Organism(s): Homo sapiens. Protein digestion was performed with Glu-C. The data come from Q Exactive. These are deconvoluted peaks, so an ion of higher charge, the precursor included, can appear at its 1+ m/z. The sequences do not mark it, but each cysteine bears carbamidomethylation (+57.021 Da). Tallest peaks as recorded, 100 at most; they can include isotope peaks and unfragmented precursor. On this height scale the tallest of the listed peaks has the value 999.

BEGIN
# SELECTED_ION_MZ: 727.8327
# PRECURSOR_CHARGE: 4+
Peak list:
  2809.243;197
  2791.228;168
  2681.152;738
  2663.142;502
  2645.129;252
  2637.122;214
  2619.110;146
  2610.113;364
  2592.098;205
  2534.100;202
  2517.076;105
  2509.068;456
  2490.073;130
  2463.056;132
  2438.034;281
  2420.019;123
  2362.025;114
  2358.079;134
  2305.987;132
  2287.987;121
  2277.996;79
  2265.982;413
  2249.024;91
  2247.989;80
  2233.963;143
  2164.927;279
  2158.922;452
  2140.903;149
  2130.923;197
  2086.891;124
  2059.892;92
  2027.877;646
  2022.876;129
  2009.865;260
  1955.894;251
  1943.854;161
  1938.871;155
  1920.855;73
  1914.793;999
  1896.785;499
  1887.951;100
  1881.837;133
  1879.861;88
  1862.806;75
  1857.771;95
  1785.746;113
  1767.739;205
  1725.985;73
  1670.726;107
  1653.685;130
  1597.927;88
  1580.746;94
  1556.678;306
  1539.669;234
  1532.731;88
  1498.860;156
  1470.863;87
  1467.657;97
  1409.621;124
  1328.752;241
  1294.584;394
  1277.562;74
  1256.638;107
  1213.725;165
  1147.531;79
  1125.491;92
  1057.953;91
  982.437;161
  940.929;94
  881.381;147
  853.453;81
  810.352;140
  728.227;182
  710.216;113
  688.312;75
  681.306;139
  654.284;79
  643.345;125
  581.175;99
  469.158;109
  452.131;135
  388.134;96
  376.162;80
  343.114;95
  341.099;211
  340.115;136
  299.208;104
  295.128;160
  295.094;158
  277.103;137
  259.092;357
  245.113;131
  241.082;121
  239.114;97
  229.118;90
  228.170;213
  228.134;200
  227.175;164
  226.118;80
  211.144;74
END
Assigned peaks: 211.144 = b(2)-NH3; 228.134 = internal-LGG; 228.170 = b(2); 229.118 = internal-VE; 239.114 = internal-TH; 259.092 = y(2)-H2O; 277.103 = y(2); 299.208 = b(3); 643.345 = b(7); 1256.638 = y(10); 1409.621 = y(11); 1556.678 = y(12); 1653.685 = y(13)-H2O; 1857.771 = y(15); 1896.785 = y(16)-H2O; 1914.793 = y(16); 2009.865 = y(17)-H2O; 2027.877 = y(17); 2164.927 = y(18); 2247.989 = y(19)-H2O; 2249.024 = b(21); 2265.982 = y(19); 2420.019 = y(21)-H2O; 2438.034 = y(21); 2509.068 = y(22); 2592.098 = y(23)-H2O; 2610.113 = y(23); 2663.142 = y(24)-H2O; 2681.152 = y(24); 2791.228 = y(25)-H2O; 2809.243 = y(25)
Top candidate: VKATAGDTHLGGEDFDNRLVNHFVEE, carrying a calcium ion in place of two protons (+37.947 Da) at an undetermined site
Chance of being right: 90%
From protein: Heat shock 70 kDa protein 1A (HSPA1A, P0DMV8) | Residues: 219-244 | Protein's organism: Homo sapiens